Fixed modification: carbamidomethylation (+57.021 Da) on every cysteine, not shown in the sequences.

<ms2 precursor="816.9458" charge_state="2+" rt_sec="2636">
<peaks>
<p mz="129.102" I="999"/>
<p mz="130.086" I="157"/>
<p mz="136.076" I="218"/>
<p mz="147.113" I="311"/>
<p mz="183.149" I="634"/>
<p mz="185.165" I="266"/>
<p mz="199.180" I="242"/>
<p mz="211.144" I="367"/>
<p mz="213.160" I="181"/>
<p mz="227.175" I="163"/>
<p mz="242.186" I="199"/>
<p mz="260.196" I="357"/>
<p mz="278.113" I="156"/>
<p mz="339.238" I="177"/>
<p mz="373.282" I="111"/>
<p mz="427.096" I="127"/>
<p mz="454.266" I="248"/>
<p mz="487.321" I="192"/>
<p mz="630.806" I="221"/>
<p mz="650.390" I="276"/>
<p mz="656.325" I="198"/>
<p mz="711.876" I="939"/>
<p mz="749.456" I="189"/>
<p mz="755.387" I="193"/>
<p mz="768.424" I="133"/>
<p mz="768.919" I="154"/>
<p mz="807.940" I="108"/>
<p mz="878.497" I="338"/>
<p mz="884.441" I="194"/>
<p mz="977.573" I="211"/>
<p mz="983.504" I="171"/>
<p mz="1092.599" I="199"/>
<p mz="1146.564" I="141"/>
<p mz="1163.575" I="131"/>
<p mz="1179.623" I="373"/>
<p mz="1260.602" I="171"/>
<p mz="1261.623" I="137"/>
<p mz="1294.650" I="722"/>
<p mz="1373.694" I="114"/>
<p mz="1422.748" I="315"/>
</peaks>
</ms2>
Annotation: y1-H2O (129.102), y1-NH3 (130.086), immonium Y (136.076), y1 (147.113), a2 (183.149), int(II-CO) (199.180), b2 (211.144), int(II) (227.175), y2-H2O (242.186), y2 (260.196), int(YN) (278.113), b3 (339.238), y3 (373.282), b4 (454.266), y4 (487.321), b11^2 (630.806), y5 (650.390), b6 (656.325), y12^2 (711.876), y6 (749.456), b7 (755.387), y13^2 (768.424), y13^2+i (768.919), parent-H2O^2 (807.940), y7 (878.497), b8 (884.441), y8 (977.573), b9 (983.504), y9 (1092.599), b10 (1146.564), y10 (1179.623), b11 (1260.602), y11 (1294.650), b12 (1373.694), y12 (1422.748)
First choice: PLKDSDVEVYNIIK (confidence 0.99)
PTMs: none; Elemental formula: C74H121N17O24; Mass error: +0.0 ppm; Bond coverage: 13 of 13; Stretches of unproven order: none

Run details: The sample was taken from Homo sapiens. Fragmentation by HCD.